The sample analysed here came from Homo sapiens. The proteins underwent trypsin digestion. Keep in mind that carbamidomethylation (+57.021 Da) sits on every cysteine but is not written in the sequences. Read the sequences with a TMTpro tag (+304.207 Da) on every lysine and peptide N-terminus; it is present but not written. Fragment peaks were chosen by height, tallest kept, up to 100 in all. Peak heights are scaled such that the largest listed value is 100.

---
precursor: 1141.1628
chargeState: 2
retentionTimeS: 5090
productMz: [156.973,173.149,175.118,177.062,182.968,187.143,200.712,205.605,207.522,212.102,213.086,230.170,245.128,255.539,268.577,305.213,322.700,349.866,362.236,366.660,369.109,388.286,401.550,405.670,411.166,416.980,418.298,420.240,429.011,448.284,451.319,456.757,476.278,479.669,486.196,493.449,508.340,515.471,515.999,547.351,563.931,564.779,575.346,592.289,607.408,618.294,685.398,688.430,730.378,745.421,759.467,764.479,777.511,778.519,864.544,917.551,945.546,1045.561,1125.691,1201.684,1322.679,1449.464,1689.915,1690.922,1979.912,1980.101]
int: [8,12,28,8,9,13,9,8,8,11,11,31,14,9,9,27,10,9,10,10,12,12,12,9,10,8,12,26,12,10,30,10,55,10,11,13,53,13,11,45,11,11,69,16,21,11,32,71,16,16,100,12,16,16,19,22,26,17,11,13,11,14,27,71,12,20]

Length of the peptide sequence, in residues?
16 residues long.

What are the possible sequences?
GNVLAWPDFLSGIVGK, probability 0.99

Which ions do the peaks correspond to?
759.47 [b5], 688.43 [b4], 575.35 [b3], 476.28 [b2], 508.34 [y2], 547.35 [a3], 451.32 [y1], 305.21 [cleaved tag], 945.55 [b6], 917.55 [a6], 607.41 [y3], 864.54 [y6], 778.52 [y5 isotope], 777.51 [y5], 448.28 [a2], 362.24 [b1]

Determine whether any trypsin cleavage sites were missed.
Zero missed sites.

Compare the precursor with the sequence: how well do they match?
By calculation the m/z is 1141.1636, which means an error of -0.7 ppm.